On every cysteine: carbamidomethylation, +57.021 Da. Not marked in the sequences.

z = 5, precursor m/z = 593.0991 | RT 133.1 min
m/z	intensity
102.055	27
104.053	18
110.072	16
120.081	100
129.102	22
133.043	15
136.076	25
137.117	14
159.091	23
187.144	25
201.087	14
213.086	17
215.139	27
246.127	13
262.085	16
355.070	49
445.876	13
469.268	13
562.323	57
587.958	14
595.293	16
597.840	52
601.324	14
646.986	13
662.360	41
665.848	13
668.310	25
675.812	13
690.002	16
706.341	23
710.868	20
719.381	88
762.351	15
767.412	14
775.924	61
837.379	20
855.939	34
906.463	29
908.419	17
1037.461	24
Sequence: FSKVEDMAELTCLNEASVLHNLRER
Chance of being right: 99%
Modifications: only the fixed ones
Mass error: +3.6 ppm
Share of listed intensity explained: 71%
Bonds covered: 12 of 24
Taxon: Homo sapiens
Measured neutral mass: 2960.459 Da
Labelled peaks: {"102.055": "E immonium", "104.053": "M immonium", "110.072": "H immonium", "120.081": "F immonium", "133.043": "C(cam) immonium", "187.144": "internal LT-CO", "201.087": "internal AE", "215.139": "internal LT", "262.085": "internal TC", "469.268": "y7++", "562.323": "y9++", "597.840": "y10++", "662.360": "y11++", "706.341": "b6", "710.868": "y12-NH3++", "719.381": "y12++", "767.412": "y13-NH3++", "775.924": "y13++", "837.379": "b7", "855.939": "y14++", "906.463": "y15++", "908.419": "b8", "1037.461": "b9"}

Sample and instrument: Sample source (organism): Homo sapiens. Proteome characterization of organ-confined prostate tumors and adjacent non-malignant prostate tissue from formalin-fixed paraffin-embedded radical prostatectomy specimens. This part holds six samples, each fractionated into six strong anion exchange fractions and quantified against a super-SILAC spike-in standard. The sample was digested using trypsin. Fragmented using HCD.